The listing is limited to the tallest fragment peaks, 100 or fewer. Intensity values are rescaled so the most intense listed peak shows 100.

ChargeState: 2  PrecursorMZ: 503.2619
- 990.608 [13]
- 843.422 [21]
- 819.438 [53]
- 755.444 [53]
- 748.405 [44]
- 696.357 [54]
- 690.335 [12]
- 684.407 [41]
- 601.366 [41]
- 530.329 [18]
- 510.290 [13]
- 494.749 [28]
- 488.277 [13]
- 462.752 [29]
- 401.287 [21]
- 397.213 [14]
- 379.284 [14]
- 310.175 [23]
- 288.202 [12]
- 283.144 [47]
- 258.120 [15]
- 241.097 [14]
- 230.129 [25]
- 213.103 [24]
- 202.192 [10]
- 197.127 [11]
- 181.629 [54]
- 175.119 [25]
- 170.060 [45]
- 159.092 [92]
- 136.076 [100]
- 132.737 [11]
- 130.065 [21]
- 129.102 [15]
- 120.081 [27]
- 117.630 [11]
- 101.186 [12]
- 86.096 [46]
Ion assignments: 86.096: imm. L/I; 159.092: imm. W; 175.119: y1; 230.129: a2; 288.202: y2; 401.287: y3; 494.749: precursor-NH3(2+); 530.329: y4; 601.366: y5; 684.407: y6-CH4SO; 748.405: y6; 755.444: y7-CH4SO; 819.438: y7
Candidate: WAM[+15.9949]AELLR
Chance of being right: 0.70
Alternatives: WAM[+15.9949]AELIR - 0.30

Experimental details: Biological source: Arabidopsis thaliana. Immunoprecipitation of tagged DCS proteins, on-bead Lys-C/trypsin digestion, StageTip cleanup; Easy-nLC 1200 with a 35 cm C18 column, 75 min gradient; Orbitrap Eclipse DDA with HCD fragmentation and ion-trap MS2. Conditions of this sample: genotype: DCS1 overexpression (YFP tag); treatment: immunoprecipitation bait DCS1 (YFP tag). Peptides were produced with trypsin as the protease. Tandem mass spectra were obtained by HCD.